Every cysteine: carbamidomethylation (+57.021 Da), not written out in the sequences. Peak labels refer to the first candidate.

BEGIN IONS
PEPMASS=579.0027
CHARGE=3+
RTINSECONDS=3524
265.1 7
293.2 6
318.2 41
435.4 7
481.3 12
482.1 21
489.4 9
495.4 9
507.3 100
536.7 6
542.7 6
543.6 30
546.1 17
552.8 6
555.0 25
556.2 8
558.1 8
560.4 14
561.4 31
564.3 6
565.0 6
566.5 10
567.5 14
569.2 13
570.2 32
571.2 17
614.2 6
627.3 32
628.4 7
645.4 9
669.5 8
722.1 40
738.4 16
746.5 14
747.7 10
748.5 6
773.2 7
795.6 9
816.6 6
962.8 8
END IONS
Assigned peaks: no ion series assigned
Best match: unknown

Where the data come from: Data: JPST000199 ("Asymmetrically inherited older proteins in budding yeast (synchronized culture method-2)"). The sample comes from Saccharomyces cerevisiae. Sample details: run type: fraction series; material: mother cells; time: one synchronized cell cycle from virgin G1 cells; fraction: 21. Digestion was done with trypsin. The mass spectrometer was LTQ Orbitrap. MS2 resolution: low (0.5 m/z tolerance).